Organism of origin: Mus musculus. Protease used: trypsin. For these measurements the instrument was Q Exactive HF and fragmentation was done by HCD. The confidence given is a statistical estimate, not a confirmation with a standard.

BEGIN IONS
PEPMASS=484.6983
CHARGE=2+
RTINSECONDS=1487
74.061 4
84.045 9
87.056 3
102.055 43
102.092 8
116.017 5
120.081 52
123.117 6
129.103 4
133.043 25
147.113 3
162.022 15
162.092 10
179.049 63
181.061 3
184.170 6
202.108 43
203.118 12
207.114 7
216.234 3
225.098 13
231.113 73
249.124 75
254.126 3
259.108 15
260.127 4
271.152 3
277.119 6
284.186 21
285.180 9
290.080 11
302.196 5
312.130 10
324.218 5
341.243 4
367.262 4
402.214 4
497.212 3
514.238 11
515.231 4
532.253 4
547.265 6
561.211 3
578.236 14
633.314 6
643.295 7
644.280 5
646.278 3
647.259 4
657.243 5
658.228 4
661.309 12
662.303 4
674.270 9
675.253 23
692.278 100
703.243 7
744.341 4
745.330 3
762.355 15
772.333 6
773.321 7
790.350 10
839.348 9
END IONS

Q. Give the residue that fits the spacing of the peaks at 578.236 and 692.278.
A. The separation is 114.042, consistent with asparagine (N) at residue mass 114.043.

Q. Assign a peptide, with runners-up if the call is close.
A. {"[+42.0106]-SFNRNEC[+57.0215]": "high"}

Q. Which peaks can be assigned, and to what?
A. y1+ (179.049), y4+ (578.236), y5+ (692.278), y6+ (839.348), b2+ (277.119), b4+ (547.265), b5+ (661.309), b6+ (790.350), y2-H2O+ (290.080), y4-NH3+ (561.211), y5-H2O+ (674.270), y5-NH3+ (675.253), b2-H2O+ (259.108), b5-H2O+ (643.295), b5-NH3+ (644.280), b6-H2O+ (772.333), b6-NH3+ (773.321), a1+ (102.055), a2+ (249.124), a5+ (633.314), a6+ (762.355), internal NR (271.152), internal NRNE (514.238), imm(E-H2O) (84.045), imm(N) (87.056), imm(F) (120.081), imm(C(cam)) (133.043)